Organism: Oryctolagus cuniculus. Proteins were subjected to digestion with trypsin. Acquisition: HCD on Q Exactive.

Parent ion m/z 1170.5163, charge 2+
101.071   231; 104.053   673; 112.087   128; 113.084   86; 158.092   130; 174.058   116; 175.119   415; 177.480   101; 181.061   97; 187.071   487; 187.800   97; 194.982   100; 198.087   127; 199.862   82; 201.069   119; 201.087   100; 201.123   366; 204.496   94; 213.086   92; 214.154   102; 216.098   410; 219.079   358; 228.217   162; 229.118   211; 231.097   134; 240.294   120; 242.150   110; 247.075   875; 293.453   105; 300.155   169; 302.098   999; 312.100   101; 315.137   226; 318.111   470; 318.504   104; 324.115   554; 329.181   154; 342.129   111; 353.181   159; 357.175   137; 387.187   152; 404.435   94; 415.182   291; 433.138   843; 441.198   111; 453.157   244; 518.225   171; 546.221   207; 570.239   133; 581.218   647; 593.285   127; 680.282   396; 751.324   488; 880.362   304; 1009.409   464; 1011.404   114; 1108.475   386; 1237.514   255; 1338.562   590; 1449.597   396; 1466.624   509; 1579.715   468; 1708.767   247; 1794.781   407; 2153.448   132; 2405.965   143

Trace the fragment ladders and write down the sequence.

A precursor at m/z 1170.5163 with charge 2+ means a neutral mass of 2339.018 Da.

We read the y series from the C-terminus, starting from water plus a proton (19.018):
y1 175.119: +156.101 = R
y2 324.115: +148.996 = C(+45.99)
y3 453.157: +129.042 = E
y4 581.218: +128.061 = Q
y5 680.282: +99.064 = V
y6 751.324: +71.042 = A
y7 880.362: +129.038 = E
y8 1009.409: +129.047 = E
y9 1108.475: +99.066 = V
y10 1237.514: +129.039 = E
y11 1338.562: +101.048 = T
y12 1466.624: +128.062 = Q
y13 1579.715: +113.091 = L/I
Step from the last y ion to MH+: 760.31 = an unread stretch

b ladder, starting at 1.007 for a proton, read from the N-terminus:
b2 247.075: +246.068 = a gap (could be C(+45.99) + P, or D + M, in either order)
b3 318.111: +71.036 = A
b4 433.138: +115.027 = D
b5 546.221: +113.083 = L/I

From b 546.221, y 1579.715 and the neutral mass: 215.10 = a gap (could be N + T, or Q + S, in either order)

These singly charged ions give only part of the sequence: {246.068}ADL{215.10}LQTEVEEAVQEC(mmts)R. L stands for leucine or isoleucine, which have the same mass.

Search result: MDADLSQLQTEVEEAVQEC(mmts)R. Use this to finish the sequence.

MD weighs 246.067, for the gap of 246.068.
SQ weighs 215.091, for the gap of 215.10.
Peptide mass: 2339.008 Da (calculated).

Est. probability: 0.99
Annotation: {"y1+": 175.119, "y2+": 324.115, "y3+": 453.157, "y4+": 581.218, "y5+": 680.282, "y6+": 751.324, "y7+": 880.362, "y8+": 1009.409, "y9+": 1108.475, "y10+": 1237.514, "y11+": 1338.562, "y12+": 1466.624, "y13+": 1579.715, "y15+": 1794.781, "b2+": 247.075, "b3+": 318.111, "b4+": 433.138, "b5+": 546.221, "y1-NH3+": 158.092, "y12-NH3+": 1449.597, "a2+": 219.079, "a5+": 518.225, "int DA": 187.071, "int SQ-H2O": 198.087, "int EA": 201.087, "int LS": 201.123, "int TE-H2O": 213.086, "int QL-CO": 214.154, "int SQ": 216.098, "int DL": 229.118, "int TE": 231.097, "int QL": 242.150, "int ADL": 300.155, "int DAD": 302.098, "int LSQ": 329.181, "int VQE": 357.175, "int ADLS": 387.187, "int DADL": 415.182, "Q immonium": 101.071, "M immonium": 104.053, "R-NH3 immonium": 112.087}